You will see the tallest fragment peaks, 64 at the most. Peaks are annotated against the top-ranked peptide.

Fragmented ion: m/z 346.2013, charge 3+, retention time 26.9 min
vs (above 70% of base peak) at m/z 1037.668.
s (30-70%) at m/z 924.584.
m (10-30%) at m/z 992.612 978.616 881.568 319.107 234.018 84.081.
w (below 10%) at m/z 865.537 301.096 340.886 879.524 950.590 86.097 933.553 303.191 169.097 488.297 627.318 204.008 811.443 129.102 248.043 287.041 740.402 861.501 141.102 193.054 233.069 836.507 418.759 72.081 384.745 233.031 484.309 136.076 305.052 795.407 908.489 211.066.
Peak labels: 627.32 is y5, 740.40 is y6 +I, 811.44 is y7 +A, 908.49 is y8 +P, 84.08 is K-17 immonium, 86.10 is L/I immonium
Hits:
#1 KPAISHRDL 80%
#2 KPAISHRDI 10%
Mass alone cannot separate the I and L versions.

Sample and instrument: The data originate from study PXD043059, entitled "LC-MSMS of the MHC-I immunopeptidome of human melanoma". Sample species: Homo sapiens. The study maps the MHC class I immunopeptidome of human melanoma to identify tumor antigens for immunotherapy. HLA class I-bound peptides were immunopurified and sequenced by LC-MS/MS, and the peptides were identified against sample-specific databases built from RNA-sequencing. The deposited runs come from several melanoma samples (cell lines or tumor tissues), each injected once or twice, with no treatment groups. The sample: extract: MHC class I immunoprecipitated peptides. No protease was used to prepare these peptides. Mass spectrometer used: orbitrap.